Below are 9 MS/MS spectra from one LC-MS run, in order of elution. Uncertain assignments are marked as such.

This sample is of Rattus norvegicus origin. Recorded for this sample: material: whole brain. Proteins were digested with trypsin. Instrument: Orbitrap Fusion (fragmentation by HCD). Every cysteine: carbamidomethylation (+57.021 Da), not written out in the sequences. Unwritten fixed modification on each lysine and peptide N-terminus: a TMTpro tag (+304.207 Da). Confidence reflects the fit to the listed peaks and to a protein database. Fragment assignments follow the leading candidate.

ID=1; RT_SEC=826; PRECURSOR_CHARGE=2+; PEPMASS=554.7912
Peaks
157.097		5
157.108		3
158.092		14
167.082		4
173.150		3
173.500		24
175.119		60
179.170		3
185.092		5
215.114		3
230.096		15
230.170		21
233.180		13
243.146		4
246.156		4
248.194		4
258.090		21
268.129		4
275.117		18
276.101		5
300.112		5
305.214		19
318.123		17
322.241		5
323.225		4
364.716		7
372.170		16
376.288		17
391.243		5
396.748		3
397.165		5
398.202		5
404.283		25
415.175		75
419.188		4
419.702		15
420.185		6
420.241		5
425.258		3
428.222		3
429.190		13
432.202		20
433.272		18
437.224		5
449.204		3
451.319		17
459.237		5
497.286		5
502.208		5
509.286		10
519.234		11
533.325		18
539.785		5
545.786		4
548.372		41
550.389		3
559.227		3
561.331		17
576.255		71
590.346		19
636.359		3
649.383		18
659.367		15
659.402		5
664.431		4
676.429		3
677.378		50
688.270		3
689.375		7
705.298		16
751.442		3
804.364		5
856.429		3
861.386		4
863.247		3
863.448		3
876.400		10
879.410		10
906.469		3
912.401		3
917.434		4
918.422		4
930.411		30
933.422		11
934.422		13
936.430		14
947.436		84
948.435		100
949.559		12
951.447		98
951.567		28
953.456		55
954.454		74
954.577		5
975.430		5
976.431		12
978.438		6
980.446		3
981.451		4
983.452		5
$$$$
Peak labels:
  157.11 y1-H2O
  158.09 y1-NH3
  175.12 y1
  305.21 whole tag
  318.12 y2-NH3
  376.29 a1
  404.28 b1
  415.18 y3-NH3
  432.20 y3
  502.21 y4-NH3
  519.23 y4
  533.33 b2
  545.79 prec-H2O++
  559.23 y5-NH3
  576.26 y5
  590.35 b3
  649.38 a4
  659.37 b4-H2O
  677.38 b4
  688.27 y6-NH3
  705.30 y6
Possible identities:
- VEGSPCR - 0.80

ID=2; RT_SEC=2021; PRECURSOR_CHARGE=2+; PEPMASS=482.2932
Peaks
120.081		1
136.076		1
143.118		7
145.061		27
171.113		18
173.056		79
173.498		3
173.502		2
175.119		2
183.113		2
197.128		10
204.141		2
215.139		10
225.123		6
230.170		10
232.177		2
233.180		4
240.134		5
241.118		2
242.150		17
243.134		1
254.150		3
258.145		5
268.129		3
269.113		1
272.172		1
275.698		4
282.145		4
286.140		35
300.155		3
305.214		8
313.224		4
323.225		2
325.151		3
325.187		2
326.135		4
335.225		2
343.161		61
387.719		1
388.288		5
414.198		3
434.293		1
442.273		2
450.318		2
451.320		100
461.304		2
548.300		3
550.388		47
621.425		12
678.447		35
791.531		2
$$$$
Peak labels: nothing assigned
Possible identities: unidentified

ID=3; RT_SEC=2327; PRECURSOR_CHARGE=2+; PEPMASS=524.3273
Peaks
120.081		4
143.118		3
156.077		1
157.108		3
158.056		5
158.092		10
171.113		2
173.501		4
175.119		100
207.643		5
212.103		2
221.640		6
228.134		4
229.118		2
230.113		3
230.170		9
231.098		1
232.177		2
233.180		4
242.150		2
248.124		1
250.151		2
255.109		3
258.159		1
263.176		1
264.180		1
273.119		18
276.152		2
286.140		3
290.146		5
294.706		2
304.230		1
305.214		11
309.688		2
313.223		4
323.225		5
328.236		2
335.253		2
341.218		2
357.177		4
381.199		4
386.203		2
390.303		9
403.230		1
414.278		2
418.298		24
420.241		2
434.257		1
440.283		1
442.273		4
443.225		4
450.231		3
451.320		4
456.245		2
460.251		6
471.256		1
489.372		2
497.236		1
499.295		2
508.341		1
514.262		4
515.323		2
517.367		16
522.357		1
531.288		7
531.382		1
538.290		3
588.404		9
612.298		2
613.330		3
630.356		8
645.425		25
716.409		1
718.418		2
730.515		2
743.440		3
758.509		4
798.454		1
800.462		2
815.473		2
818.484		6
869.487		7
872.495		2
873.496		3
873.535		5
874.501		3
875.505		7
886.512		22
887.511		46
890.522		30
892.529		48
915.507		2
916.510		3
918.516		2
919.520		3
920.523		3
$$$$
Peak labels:
  157.11 y1-H2O
  158.09 y1-NH3
  175.12 y1
  228.13 int LGG
  273.12 y2-NH3
  286.14 int GID
  290.15 y2
  305.21 whole tag
  341.22 int LGGI
  386.20 y3-NH3
  390.30 a1
  403.23 y3
  418.30 b1
  443.23 y4-NH3
  460.25 y4
  515.32 prec-H2O++
  531.38 b2
  588.40 b3
  613.33 y6-NH3
  630.36 y6
  645.43 b4
  730.52 a5
  758.51 b5
  873.54 b6
Possible identities:
- ILGGIDR - 0.80

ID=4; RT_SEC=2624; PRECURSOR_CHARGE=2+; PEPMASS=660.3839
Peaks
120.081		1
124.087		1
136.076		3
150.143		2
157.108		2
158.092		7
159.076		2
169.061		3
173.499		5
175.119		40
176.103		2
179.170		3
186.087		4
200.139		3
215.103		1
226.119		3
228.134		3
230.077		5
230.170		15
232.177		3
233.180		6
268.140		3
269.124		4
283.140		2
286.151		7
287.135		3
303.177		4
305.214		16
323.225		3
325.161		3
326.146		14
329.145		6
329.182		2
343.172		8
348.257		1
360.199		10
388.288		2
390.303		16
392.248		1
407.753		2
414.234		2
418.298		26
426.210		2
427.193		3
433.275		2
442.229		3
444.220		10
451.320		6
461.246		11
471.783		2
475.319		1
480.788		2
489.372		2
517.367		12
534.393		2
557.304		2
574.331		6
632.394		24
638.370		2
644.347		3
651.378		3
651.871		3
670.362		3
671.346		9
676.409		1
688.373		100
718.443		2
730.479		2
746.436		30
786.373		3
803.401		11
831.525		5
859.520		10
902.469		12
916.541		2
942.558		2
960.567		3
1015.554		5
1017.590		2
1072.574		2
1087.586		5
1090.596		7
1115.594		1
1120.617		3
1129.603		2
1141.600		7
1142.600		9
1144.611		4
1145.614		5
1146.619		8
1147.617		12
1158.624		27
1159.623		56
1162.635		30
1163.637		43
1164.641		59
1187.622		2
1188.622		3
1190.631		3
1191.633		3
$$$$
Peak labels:
  157.11 y1-H2O
  158.09 y1-NH3
  175.12 y1
  286.15 y2-NH3
  303.18 y2
  305.21 whole tag
  433.28 b1
  444.22 y4-NH3
  461.25 y4
  557.30 y5-NH3
  574.33 y5
  651.38 prec-H2O++
  651.87 prec-NH3++
  718.44 a4
  746.44 b4
  831.53 a5
  859.52 b5
  916.54 b6
  1017.59 b7
Possible identities:
- QLEALGTQR - 0.80

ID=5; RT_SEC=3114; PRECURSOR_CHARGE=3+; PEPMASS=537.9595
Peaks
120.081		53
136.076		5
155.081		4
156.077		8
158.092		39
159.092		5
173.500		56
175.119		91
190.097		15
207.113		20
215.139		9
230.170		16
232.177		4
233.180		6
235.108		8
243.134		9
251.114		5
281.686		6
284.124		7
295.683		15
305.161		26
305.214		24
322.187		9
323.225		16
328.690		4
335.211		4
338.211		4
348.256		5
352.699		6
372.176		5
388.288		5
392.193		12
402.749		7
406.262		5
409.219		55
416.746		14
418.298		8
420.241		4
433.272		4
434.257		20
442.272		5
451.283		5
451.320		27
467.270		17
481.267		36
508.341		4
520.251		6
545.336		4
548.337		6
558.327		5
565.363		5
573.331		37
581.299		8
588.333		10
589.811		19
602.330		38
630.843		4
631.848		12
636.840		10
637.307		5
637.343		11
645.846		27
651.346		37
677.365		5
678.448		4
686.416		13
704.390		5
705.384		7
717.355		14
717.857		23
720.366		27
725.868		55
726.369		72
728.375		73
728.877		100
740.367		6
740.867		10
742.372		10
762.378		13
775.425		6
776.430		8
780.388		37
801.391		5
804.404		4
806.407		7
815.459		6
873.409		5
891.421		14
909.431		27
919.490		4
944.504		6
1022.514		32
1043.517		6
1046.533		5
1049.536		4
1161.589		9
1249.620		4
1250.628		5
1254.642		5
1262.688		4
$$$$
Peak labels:
  120.08 F immonium
  158.09 y1-NH3
  175.12 y1
  207.11 int SF-CO
  215.14 int LE-CO
  235.11 int SF
  243.13 int LE
  295.68 b2++
  305.16 y2-NH3
  305.21 whole tag
  322.19 y2
  372.18 int LEE
  392.19 y3-NH3
  406.26 a1
  409.22 y3
  416.75 b4++
  434.26 b1
  481.27 b5++
  520.25 y4-H2O
  573.33 b2-NH3
  581.30 y9-NH3++
  589.81 y9++
  602.33 b7++
  636.84 b8-H2O++
  637.34 b8-H2O++ isotope
  645.85 b8++
  651.35 y5
  686.42 b3-NH3
  762.38 y6-H2O
  780.39 y6
  815.46 b4-NH3
  891.42 y7-H2O
  909.43 y7
  944.50 b5-NH3
  1022.51 y8
  1161.59 y9-NH3
Possible identities:
- ERLEEIESFR - 0.99
Modifications: only the fixed ones | Bond coverage: 8 of 9

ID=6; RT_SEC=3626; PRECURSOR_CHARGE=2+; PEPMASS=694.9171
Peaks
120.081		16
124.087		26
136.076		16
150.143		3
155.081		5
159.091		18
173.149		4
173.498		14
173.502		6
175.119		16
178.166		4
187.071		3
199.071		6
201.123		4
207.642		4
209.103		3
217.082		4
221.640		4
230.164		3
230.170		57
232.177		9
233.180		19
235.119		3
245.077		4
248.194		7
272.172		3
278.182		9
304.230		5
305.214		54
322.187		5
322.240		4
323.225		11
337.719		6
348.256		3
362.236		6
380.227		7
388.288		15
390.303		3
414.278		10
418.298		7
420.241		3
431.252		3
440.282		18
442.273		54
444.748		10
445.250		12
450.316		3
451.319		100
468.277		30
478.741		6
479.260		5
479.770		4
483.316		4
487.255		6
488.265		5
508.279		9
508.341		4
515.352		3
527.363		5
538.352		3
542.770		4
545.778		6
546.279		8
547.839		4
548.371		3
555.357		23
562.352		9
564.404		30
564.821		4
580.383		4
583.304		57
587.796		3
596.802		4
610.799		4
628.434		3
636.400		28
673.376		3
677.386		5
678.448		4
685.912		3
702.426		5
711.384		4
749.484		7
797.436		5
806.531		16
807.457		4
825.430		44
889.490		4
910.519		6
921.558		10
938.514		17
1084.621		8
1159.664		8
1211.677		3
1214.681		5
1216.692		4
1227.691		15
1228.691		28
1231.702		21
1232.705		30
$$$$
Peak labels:
  120.08 F immonium
  305.21 whole tag
  362.24 b1
  451.32 y1
  564.40 y2
  678.45 y4
  685.91 prec-H2O++
  711.38 b4
  749.48 y5
  797.44 a6
  825.43 b6
  910.52 a7
  938.51 b7
Possible identities:
- GMFAGGLK - 0.35

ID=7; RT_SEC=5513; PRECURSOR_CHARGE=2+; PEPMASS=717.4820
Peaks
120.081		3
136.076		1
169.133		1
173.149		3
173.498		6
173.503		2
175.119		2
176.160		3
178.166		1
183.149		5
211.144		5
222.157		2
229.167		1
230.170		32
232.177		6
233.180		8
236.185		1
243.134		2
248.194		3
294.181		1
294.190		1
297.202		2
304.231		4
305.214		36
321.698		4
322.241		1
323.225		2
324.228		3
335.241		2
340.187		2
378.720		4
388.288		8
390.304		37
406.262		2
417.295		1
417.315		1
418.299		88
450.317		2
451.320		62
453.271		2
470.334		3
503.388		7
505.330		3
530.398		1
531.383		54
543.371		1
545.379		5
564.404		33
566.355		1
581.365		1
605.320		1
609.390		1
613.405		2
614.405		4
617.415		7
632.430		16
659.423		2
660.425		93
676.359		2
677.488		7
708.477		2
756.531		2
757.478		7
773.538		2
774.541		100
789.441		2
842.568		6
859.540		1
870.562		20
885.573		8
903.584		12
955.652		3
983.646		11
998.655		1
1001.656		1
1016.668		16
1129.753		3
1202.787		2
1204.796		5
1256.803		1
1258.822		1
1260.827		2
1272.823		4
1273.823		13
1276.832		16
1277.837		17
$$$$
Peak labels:
  183.15 int PL-CO
  211.14 int PL
  243.13 int LE
  305.21 whole tag
  324.23 int PLL
  340.19 int LEP
  390.30 a1
  418.30 b1
  451.32 y1
  453.27 int LEPL
  503.39 a2
  531.38 b2
  564.40 y2
  632.43 a3
  660.43 b3
  677.49 y3
  708.48 prec-H2O++
  756.53 y4-H2O
  757.48 b4
  774.54 y4
  842.57 a5
  870.56 b5
  885.57 y5-H2O
  903.58 y5
  955.65 a6
  983.65 b6
  998.66 y6-H2O
  1016.67 y6
Possible identities:
- LLEPLLK - 0.75
- LIEPLIK - 0.15
The sequence fits with Ile and with Leu.

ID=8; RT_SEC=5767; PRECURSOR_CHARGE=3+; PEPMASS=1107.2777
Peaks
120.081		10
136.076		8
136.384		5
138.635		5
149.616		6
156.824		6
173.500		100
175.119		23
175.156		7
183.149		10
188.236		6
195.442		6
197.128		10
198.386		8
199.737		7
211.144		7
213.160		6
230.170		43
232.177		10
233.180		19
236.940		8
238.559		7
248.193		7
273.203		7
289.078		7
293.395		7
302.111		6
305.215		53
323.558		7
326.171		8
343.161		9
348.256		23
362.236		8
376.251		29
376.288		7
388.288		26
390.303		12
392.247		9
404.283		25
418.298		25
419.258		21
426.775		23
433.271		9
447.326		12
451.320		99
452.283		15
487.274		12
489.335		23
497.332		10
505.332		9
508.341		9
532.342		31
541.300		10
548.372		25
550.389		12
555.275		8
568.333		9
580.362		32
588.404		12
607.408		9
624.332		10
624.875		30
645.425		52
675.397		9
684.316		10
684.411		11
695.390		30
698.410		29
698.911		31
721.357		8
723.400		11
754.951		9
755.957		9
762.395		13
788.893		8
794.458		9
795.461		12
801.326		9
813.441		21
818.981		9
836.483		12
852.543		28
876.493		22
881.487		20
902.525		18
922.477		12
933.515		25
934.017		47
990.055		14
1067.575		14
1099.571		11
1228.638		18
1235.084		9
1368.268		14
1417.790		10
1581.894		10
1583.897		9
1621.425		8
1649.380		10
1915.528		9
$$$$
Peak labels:
  120.08 F immonium
  305.22 whole tag
  343.16 int DNI
  426.78 b2++
  451.32 y1
  568.33 b5++
  580.36 y2
  624.88 b6++
  695.39 y3
  698.41 b7++
  698.91 b7++ isotope
  754.95 b8++
  794.46 y4
  818.98 b9++
  852.54 b2
  876.49 b10++
  881.49 y5
  933.52 b11++
  934.02 b11++ isotope
  990.06 b12++
  1228.64 y8
Possible identities:
- KDPEGLFLQDNIIAEFSVDEK - 0.99
Modifications: only the fixed ones | Bond coverage: 15 of 20

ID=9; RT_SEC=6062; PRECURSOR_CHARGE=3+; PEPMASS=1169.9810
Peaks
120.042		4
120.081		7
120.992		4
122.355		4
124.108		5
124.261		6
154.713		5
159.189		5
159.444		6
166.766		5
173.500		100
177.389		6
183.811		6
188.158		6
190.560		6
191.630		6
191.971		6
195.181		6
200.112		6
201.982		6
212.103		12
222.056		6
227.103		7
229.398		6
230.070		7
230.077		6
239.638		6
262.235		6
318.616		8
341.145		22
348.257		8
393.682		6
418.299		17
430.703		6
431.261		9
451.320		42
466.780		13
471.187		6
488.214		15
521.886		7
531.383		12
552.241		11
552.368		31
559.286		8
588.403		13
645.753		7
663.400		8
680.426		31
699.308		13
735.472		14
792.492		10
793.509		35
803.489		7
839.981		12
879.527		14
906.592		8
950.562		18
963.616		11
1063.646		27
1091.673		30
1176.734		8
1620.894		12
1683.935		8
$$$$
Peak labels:
  120.08 F immonium
  212.10 int PN
  227.10 int PE
  230.08 int DN
  341.15 int NPE
  418.30 b1
  451.32 y1
  488.21 int PENF
  531.38 b2
  552.24 int PNPEN
  552.37 y2
  588.40 b3
  663.40 y3-NH3
  680.43 y3
  699.31 int PNPENF
  735.47 b4
  792.49 b5
  793.51 y4
  879.53 b6
  906.59 y5
  950.56 b7
  963.62 y6
  1063.65 b8
  1091.67 y8
  1176.73 b9
Possible identities:
- LLGFGSALLDNVDPNPENFVGAGIIQTK - 0.99
Modifications: only the fixed ones | Bond coverage: 16 of 27